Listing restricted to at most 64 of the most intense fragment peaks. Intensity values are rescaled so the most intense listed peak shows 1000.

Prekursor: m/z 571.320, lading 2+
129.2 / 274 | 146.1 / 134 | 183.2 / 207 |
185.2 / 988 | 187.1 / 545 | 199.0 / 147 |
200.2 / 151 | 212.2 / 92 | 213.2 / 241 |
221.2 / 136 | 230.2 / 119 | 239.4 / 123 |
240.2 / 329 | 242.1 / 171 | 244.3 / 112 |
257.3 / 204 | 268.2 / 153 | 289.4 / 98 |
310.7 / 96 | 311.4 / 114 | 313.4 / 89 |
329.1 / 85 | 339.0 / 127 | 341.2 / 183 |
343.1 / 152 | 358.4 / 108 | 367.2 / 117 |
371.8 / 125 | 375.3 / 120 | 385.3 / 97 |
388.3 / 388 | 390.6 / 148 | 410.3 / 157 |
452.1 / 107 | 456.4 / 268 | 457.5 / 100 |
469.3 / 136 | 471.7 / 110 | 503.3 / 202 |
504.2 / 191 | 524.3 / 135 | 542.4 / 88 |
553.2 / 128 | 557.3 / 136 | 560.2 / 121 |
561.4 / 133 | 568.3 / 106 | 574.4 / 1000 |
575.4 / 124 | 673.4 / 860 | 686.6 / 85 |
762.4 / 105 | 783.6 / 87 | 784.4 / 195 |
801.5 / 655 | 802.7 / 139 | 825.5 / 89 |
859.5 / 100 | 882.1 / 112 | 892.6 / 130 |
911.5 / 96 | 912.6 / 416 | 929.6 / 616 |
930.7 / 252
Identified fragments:
388.3,y3
503.3,y4
574.4,y5
673.4,y6
801.5,y7
929.6,y8
213.2,b2
341.2,b3
469.3,b4
568.3,b5
784.4,y7-NH3
912.6,y8-NH3
185.2,a2
313.4,a3
575.4,y5 M+1
802.7,y7 M+1
930.7,y8 M+1
Possible peptides: {"VIQQVADVNR": "near certain, 99%"}
PTMs: none | Molecular formula: C48H84N16O16 | Share of listed intensity explained: 49% | Bond coverage: 6 of 9 | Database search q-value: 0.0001

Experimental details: The specimen is from Deinococcus radiodurans R1 = ATCC 13939 = DSM 20539. The sample: strain: R1 (ATCC 13939); material: whole-cell lysate; genotype: wild type; treatment: 8-oxoG-modified RNA bait; medium: TGY; time: harvested at OD600 0.8; extract: RNA affinity pull-down eluate. The peptides result from digestion with trypsin. Peptides were fragmented with HCD. Fragment tolerance: 0.5 m/z.